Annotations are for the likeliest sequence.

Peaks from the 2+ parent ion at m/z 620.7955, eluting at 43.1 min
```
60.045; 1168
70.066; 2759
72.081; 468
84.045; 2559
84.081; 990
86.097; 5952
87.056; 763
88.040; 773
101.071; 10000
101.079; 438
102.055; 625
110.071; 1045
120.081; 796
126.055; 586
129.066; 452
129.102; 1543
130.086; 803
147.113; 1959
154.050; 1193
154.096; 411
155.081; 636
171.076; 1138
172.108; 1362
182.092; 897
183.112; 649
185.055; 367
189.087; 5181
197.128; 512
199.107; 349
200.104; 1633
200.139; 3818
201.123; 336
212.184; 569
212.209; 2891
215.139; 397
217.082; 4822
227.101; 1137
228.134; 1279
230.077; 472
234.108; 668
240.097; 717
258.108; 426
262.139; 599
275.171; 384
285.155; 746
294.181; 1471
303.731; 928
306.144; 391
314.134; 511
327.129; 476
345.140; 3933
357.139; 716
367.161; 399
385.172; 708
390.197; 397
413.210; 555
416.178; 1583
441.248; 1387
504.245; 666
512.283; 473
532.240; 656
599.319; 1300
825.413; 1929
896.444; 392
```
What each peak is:
147.113,y1 +K
294.181,y2 +F
441.248,y3 +F
512.283,y4 +A
599.319,y5 +S
825.413,y7 +PE
413.210,y7 2+
896.444,y8 +A
217.082,b2 +SE
345.140,b3 +Q
416.178,b4 +A
129.102,y1-H2O
130.086,y1-NH3
504.245,y9-NH3 2+
327.129,b3-H2O
60.045,a1
189.087,a2
306.144,int(SAF)
314.134,int(PES)
385.172,int(APES)
532.240,int(PESAF)
70.066,imm(P)
84.045,imm(E-H2O)
84.081,imm(K-NH3)
101.071,imm(Q)
102.055,imm(E)
120.081,imm(F)
Interpretation: SEQAPESAFFK
Certainty: 99%
Modifications: none
Elemental formula: C56H81N13O19
Matched intensity: 58%
Cleavages seen: 8 of 10
From protein: Pyruvate oxidase (R53137_KAKDMLNK_00674, A0ABN9YQ60)
Position in protein: 334-344
Taxon: Fructobacillus tropaeoli
Measured neutral mass: 1239.576 Da

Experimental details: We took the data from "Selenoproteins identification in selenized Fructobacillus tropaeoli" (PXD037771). The material is from Fructobacillus tropaeoli. Sample conditions: strain: CRL 2034; material: cell-free extract; medium: MRSf; time: 24 h growth; extract: size-exclusion chromatography selenium peak fraction, trypsin digest. Protease for the digest: trypsin. The instrument in this experiment was Q Exactive HF; ions were fragmented by HCD.